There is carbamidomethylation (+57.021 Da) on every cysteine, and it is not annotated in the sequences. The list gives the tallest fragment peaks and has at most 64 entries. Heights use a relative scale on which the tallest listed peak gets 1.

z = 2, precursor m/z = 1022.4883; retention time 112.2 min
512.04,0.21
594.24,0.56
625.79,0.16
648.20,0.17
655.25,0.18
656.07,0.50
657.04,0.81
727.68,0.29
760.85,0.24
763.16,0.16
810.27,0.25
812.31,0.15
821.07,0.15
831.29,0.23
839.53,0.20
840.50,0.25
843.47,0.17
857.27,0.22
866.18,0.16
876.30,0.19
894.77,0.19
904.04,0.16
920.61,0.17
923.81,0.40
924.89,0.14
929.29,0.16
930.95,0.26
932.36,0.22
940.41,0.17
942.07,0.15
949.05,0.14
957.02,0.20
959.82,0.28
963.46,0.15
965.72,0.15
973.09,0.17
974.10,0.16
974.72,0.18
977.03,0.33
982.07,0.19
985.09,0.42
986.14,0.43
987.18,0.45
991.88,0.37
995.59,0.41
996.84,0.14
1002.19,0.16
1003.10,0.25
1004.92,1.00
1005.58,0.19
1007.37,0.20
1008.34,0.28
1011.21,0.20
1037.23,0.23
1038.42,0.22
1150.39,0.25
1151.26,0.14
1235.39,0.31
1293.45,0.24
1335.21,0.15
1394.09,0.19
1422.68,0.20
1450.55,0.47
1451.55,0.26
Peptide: unknown
Neutral mass: 2042.962 Da

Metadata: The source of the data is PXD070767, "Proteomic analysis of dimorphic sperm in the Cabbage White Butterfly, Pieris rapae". Species: Pieris rapae rapae. Sample details: health: wild-caught adult male. Digested with trypsin. Instrument: Orbitrap Fusion Lumos; fragmentation: CID. The fragment scans are low resolution (about ±0.5 m/z).